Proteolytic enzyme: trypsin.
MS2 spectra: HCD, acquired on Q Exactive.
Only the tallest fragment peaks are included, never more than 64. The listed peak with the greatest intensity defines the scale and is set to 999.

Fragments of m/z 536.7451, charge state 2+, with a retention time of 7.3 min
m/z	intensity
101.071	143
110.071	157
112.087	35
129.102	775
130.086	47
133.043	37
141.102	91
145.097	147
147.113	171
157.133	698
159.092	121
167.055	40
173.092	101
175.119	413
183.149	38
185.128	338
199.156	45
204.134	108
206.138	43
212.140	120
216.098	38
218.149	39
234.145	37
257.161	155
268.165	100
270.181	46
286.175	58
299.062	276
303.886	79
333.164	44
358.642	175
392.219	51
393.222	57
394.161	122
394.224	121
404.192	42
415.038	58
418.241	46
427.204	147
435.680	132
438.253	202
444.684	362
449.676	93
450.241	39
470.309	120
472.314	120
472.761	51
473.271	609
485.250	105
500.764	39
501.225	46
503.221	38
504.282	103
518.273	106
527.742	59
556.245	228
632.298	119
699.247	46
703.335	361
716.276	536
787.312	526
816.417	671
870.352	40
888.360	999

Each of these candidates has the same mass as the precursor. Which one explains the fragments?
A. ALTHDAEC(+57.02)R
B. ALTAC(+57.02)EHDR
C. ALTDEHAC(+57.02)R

The answer is B.

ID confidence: 99%
Peaks accounted for: imm. H (110.07), imm. R-NH3 (112.09), imm. C(cam) (133.04), int. TA-CO (145.10), a2 (157.13), int. TA (173.09), y1 (175.12), b2 (185.13), b3-H2O (268.17), b3 (286.18), y5++ (358.64), y6++ (394.16), y3 (427.20), y7-H2O++ (435.68), y7++ (444.68), y8++ (501.23), precursor-H2O++ (527.74), y4 (556.25), y5-NH3 (699.25), y5 (716.28), y6 (787.31), y7-H2O (870.35), y7 (888.36)